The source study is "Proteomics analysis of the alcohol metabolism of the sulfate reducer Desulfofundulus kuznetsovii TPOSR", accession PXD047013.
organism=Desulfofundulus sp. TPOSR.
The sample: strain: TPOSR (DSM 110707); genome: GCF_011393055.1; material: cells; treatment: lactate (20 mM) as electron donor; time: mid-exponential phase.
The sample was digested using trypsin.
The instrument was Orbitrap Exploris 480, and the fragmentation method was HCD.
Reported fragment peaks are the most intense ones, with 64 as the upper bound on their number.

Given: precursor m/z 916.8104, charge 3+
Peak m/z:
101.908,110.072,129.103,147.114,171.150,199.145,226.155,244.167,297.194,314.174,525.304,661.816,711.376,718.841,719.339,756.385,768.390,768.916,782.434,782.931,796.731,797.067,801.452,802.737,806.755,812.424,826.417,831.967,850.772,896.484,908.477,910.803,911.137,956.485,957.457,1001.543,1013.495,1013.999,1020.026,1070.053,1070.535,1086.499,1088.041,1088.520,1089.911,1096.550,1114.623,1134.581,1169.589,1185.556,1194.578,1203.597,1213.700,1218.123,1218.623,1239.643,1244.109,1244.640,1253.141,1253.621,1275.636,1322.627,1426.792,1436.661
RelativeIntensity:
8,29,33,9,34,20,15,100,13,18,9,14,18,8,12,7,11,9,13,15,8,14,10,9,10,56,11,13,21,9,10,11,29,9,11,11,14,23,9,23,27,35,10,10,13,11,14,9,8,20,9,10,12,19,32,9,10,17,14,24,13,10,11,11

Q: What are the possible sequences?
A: VVDPAKIDYLVVNHVEMDHSGSVPK
Probability: 99%

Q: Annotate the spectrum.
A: 147.114: y1 | 244.167: y2 | 711.376: y7 | 826.417: y8 | 957.457: y9 | 1086.499: y10 | 1185.556: y11 | 1322.627: y12 | 661.816: y12++ | 1436.661: y13 | 718.841: y13++ | 1013.495: y18++ | 1169.589: y21++ | 1218.123: y22++ | 812.424: y22+++ | 1275.636: y23++ | 199.145: b2 | 314.174: b3 | 1001.543: b9 | 1114.623: b10 | 1213.700: b11 | 1426.792: b13 | 782.434: b14++ | 831.967: b15++ | 896.484: b16++ | 1088.041: b19++ | 1203.597: b22++ | 1253.141: b23++ | 129.103: y1-H2O | 226.155: y2-H2O | 1194.578: b22-H2O++ | 1244.109: b23-H2O++ | 171.150: a2 | 910.803: precursor-H2O+++ | 911.137: precursor-NH3+++ | 297.194: internal PAK | 525.304: internal PAKID | 110.072: immonium H | 719.339: y13++ 13C | 782.931: b14++ 13C | 1013.999: y18++ 13C | 1218.623: y22++ 13C